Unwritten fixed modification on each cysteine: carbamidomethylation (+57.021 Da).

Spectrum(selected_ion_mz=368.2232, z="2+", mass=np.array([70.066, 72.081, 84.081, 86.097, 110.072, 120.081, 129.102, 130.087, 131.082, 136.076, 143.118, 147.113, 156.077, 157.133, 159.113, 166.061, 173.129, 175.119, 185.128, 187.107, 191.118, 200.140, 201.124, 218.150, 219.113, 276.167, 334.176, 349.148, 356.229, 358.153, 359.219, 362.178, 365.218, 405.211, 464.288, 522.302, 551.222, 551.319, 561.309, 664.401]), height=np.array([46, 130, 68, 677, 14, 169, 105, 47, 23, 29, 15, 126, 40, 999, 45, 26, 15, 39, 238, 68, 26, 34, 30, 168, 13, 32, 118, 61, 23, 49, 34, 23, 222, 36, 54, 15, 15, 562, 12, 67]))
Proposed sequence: ALSVFAK
ID confidence: 0.99
Monoisotopic mass: 734.4327 Da
Explained intensity: 89%
Backbone bonds with an ion: 6 of 6
Precursor neutral mass: 734.432 Da
Cleavage: one end was not made by the enzyme
Order not fixed by the main ion series: none
What each peak is:
147.113: y1
218.150: y2
365.218: y3
464.288: y4
551.319: y5
664.401: y6
185.128: b2
129.102: y1-H2O
130.087: y1-NH3
200.140: y2-H2O
201.124: y2-NH3
157.133: a2
359.219: p-H2O++
159.113: internal SV-CO
187.107: internal SV
191.118: internal FA-CO
219.113: internal FA
334.176: internal SVF
405.211: internal SVFA
72.081: imm V
84.081: imm K-NH3
86.097: imm L/I
120.081: imm F

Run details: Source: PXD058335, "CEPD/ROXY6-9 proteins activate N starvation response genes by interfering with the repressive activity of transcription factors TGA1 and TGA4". The sample originates from Arabidopsis thaliana. Recorded for this sample: strain: Col-0; material: root; treatment: biotin 150 µM, 1 h; extract: streptavidin pull-down of biotinylated proteins. The proteins underwent trypsin digestion. Instrument used: Q Exactive HF. The peak lists were processed by MaxQuant, which moves fragments of known charge to their 1+ m/z.